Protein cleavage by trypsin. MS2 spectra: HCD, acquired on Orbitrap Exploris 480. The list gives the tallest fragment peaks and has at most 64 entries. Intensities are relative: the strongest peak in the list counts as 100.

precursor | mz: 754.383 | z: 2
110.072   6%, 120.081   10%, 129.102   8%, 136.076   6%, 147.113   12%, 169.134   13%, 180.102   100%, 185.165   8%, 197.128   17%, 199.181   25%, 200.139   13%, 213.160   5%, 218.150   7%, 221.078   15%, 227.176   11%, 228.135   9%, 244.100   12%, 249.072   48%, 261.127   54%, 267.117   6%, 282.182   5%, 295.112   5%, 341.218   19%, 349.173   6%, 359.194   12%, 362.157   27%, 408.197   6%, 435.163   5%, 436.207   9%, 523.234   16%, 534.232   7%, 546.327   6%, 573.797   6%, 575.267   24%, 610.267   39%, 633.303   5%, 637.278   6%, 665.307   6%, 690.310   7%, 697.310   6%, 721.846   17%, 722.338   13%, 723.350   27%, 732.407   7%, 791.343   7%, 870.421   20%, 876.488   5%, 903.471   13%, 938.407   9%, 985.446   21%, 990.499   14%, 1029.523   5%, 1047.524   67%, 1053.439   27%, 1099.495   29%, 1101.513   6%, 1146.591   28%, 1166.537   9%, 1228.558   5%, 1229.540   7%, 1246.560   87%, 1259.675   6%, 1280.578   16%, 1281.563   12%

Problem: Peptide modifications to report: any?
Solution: Yes, namely methylthio (MMTS) blocking on C2.

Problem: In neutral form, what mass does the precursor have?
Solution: Applying (m/z − 1.00728) × 2 yields 1506.751 Da.

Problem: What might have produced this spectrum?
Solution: VC[Methylthio]IVGSGNWGSAIAK
Match confidence: highly likely
Other possibilities: none close

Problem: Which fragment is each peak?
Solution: {"1047.524": "y(11)", "249.072": "b(2)", "1146.591": "y(12)", "362.157": "b(3)", "221.078": "a(2)", "990.499": "y(10)", "200.139": "y(2)-H2O", "903.471": "y(9)", "147.113": "y(1)", "129.102": "y(1)-H2O", "732.407": "y(7)", "218.150": "y(2)", "546.327": "y(6)", "1259.675": "y(13)", "573.797": "y(12)^2", "1029.523": "y(11)-H2O"}

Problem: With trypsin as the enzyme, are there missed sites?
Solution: No, none.

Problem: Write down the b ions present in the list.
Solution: b2 and b3.

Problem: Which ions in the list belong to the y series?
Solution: y1, y2, y6, y7, y9, y10, y11, y12 and y13.